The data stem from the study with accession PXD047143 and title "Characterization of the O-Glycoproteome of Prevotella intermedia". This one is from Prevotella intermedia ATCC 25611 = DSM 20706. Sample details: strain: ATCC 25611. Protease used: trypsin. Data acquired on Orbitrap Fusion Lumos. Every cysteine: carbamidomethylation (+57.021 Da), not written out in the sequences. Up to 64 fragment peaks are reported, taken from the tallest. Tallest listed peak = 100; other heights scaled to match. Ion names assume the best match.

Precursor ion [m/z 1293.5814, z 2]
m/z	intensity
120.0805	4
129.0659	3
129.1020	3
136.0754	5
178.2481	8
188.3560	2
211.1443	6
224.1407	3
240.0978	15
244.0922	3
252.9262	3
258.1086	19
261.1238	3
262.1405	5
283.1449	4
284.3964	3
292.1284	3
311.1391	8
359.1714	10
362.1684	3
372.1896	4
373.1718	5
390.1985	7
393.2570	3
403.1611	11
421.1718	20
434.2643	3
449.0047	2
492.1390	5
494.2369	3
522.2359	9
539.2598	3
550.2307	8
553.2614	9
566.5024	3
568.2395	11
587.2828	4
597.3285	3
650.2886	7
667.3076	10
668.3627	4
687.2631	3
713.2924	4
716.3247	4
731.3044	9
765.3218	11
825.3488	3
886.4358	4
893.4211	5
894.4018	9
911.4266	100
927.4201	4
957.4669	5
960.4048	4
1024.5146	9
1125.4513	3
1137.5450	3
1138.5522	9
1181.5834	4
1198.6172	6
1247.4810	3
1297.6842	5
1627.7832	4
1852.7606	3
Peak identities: 262.1405 -> y(2), 390.1985 -> y(3), 553.2614 -> y(4), 667.3076 -> y(5), 911.4266 -> y(7), 1024.5146 -> y(8), 1138.5522 -> y(9), 258.1086 -> b(2), 421.1718 -> b(3), 568.2395 -> b(4), 731.3044 -> b(5), 129.1020 -> y(1)-18, 372.1896 -> y(3)-18, 373.1718 -> y(3)-17, 893.4211 -> y(7)-18, 894.4018 -> y(7)-17, 240.0978 -> b(2)-18, 403.1611 -> b(3)-18, 550.2307 -> b(4)-18, 713.2924 -> b(5)-18, 211.1443 -> internal IP, 244.0922 -> internal QD, 283.1449 -> internal YF-28, 292.1284 -> internal QY, 311.1391 -> internal YF, 359.1714 -> internal PFN, 492.1390 -> internal DNDM[Oxidation], 522.2359 -> internal PFNY, 587.2828 -> internal YFYI, 765.3218 -> internal PFNYQD, 120.0805 -> imm(F), 136.0754 -> imm(Y)
Interpretation: [Acetyl]-SQYFYIDNDM[Oxidation]INIPFNYQDK
ID confidence: 0.85
Other possibilities: none close
Theoretical neutral mass: 2585.1421 Da
Intensity explained: 75%
Bonds covered: 11 of 19
Residues the ladder does not order: S1-Q2, I6-I11, P14-F15, D19-K20